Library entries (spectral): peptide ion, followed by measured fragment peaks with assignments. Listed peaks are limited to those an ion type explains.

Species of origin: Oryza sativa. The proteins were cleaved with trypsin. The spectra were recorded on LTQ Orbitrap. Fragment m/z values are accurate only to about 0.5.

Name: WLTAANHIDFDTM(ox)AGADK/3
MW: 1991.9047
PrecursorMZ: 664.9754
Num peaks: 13
300.1 4 b2
461.2 2 y5
559.4 10 y16-H2O+++
608.4 3 y6
643.1 3 b11++
709.4 2 y7
761.5 3 y14++
797.1 14 y15++
824.3 4 y8
838.7 15 y16-H2O++ or y16-NH3++
847.5 100 y16++
903.8 8 y17++
1086.7 9 y10
Match confidence: high, 99%

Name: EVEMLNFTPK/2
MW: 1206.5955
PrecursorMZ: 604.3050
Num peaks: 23
201.1 3 a2
211.1 6 b2-H2O
226.1 10 y2-H2O
229.0 9 b2
244.2 62 y2
340.1 26 b3-H2O
345.2 100 y3
358.2 9 b3
471.0 86 b4-H2O
489.1 6 b4
490.2 24 y8++
492.3 42 y4
595.2 31 p-H2O++
698.3 25 b6-H2O
716.2 11 b6
719.3 94 y6
833.5 10 y7-NH3
845.3 85 b7-H2O
850.5 59 y7
863.3 21 b7
946.3 91 b8-H2O
964.5 15 b8
979.4 40 y8
Match confidence: high, 99%

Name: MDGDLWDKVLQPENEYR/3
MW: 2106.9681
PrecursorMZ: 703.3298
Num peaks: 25
338.2 7 y2
404.3 27 y6++
532.2 7 b5
581.3 16 y4
582.3 4 y4 13C
587.4 11 b10++
651.5 33 b11++
718.2 5 b6
789.2 38 y12++
807.5 100 y6
808.5 27 y6 13C
833.3 5 b7
845.5 6 y13++
931.8 27 y15++
935.4 13 y7
936.5 5 y7 13C
943.4 12 b8-H2O
944.4 5 b8-H2O 13C
961.5 2 b8
989.3 15 y16++
1060.3 6 b9
1173.5 10 b10
1174.5 5 b10 13C
1301.5 16 b11
1302.5 7 b11 13C
Match confidence: high, 99%

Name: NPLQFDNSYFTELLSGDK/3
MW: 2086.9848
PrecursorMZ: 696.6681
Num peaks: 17
319.4 40 y3
406.3 97 y4
453.3 26 b4
519.4 55 y5
531.6 28 b9-H2O++
630.6 17 y11++
632.6 65 y6
664.3 34 b11++
719.9 50 b12-H2O++
729.0 58 b12++
761.7 56 y7
785.8 59 b13++
833.1 23 b14-H2O++
842.4 100 b14++
862.4 45 y8
876.6 96 b15-H2O++
885.4 93 b15++
Match confidence: high, 99%